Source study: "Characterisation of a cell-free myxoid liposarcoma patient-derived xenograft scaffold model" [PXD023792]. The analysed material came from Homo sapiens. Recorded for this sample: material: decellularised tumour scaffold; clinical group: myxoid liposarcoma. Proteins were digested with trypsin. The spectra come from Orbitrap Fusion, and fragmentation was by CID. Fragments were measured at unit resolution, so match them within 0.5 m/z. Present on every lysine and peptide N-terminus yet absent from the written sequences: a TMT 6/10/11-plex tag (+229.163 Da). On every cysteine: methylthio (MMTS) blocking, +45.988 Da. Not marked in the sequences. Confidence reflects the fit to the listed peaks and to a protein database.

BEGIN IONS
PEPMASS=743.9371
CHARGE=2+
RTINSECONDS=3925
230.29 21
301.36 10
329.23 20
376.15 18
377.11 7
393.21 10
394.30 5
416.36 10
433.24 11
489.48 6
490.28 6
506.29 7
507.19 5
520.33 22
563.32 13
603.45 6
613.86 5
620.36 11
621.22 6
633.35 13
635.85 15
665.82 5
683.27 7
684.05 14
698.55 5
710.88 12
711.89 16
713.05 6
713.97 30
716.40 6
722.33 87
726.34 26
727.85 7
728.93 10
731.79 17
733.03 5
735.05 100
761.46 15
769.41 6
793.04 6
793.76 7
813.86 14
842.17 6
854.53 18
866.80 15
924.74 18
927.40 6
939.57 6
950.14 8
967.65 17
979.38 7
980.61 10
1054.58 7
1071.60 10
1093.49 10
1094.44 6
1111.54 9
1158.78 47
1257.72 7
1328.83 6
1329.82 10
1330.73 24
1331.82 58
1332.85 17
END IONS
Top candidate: VSFYQLSGK, probability 0.99
Formula: C64[13C]8H113N13[15N]2O18
Precursor error: -0.0 ppm
Bonds covered: 8 of 8
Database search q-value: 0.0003
Source protein: Intraflagellar transport protein 122 homolog (IFT122, Q9HBG6)
Protein positions: 263-271
Measured neutral mass: 1485.860 Da
Explained peaks:
y1: 376.15
y2: 433.24
y3: 520.33
y4: 633.35
y5: 761.46
y6: 924.74
y7: 1071.60
y8: 1158.78
b1: 329.23
b2: 416.36
b3: 563.32
b4: 726.34
b5: 854.53
b6: 967.65
b8: 1111.54
b8-18: 1093.49
a1: 301.36
a4: 698.55
a6: 939.57
parent-18^2: 735.05